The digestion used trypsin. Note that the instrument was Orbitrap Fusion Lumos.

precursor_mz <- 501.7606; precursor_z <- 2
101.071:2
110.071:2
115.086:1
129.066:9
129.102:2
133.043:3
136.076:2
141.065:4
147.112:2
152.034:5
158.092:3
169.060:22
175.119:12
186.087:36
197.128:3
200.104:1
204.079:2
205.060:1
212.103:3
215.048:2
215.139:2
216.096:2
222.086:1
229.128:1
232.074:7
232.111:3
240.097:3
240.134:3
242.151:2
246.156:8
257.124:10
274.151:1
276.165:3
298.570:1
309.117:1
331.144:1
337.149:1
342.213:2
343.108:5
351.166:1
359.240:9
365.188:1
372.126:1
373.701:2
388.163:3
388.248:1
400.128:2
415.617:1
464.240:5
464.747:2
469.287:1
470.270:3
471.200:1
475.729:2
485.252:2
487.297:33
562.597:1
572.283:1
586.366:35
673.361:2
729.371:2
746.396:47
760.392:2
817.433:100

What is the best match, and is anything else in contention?
GQAC(+57.02)VQLAR
Est. probability: 0.99
Could also be: none in contention

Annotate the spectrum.
175.119 is y1 | 246.156 is y2 | 359.240 is y3 | 487.297 is y4 | 586.366 is y5 | 746.396 is y6 | 373.701 is y6^2+ | 817.433 is y7 | 186.087 is b2 | 257.124 is b3 | 342.213 is y3-NH3 | 469.287 is y4-H2O | 470.270 is y4-NH3 | 729.371 is y6-NH3 | 365.188 is y6-NH3^2+ | 169.060 is b2-NH3 | 240.097 is b3-NH3 | 400.128 is b4-NH3 | 158.092 is a2 | 229.128 is a3 | 200.104 is internal-QA | 204.079 is internal-AC(+57.02)-CO | 232.074 is internal-AC(+57.02) | 242.151 is internal-QL | 331.144 is internal-AC(+57.02)V | 388.163 is internal-C(+57.02)VQ | 101.071 is immonium Q | 133.043 is immonium C(cam)

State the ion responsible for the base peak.
The peak at m/z 817.433 comes from y7, that is, the last 7 residues (ACVQLAR), charge 1+.

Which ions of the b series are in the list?
b2 and b3.

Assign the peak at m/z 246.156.
m/z 246.156 is labelled y2, which refers to the last 2 residues (AR), charge 1+.

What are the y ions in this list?
y1, y2, y3, y4, y5, y6 and y7.